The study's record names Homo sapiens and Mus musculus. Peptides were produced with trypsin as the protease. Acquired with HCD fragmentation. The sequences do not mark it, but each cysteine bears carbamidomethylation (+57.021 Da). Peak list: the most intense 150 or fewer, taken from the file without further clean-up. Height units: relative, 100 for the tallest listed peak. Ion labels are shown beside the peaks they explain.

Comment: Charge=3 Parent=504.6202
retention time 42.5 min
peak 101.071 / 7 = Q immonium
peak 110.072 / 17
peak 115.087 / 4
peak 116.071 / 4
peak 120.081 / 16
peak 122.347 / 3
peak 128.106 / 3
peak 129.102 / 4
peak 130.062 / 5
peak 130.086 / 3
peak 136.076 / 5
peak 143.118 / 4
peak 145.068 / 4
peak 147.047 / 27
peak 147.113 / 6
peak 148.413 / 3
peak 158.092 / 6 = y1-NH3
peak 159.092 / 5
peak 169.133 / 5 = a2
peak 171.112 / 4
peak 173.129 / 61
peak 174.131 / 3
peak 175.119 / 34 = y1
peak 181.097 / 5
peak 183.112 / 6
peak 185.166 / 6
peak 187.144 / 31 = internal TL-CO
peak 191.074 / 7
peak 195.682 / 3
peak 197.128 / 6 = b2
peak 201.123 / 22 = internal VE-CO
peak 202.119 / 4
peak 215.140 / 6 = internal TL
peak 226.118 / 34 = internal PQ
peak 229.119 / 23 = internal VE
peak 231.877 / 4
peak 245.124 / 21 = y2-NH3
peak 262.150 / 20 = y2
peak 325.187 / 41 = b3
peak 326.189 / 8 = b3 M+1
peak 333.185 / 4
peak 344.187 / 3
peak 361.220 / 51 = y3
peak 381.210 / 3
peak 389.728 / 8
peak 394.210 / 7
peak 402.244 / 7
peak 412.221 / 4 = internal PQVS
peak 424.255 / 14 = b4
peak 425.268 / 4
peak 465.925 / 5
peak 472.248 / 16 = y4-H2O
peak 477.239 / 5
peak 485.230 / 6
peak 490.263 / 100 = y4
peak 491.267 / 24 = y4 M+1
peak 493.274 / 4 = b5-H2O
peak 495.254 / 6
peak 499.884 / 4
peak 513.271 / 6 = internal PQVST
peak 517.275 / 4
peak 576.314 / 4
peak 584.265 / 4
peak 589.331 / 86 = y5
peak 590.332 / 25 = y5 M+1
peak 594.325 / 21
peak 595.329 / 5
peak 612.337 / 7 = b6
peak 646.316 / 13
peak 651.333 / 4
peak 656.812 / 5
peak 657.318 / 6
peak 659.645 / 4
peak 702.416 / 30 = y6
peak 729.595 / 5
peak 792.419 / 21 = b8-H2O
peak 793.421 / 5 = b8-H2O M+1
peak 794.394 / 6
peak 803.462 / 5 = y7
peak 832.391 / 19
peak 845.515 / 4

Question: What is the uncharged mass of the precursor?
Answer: 1510.839 Da [(m/z − 1.00728) × 3].

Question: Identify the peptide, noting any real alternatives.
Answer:
#1 VPQVSTPTLVEVSR, probability 99%

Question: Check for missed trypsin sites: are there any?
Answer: No missed cleavages.

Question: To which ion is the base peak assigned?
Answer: For m/z 490.263, the assignment is y4: the last 4 residues (EVSR), charge 1+.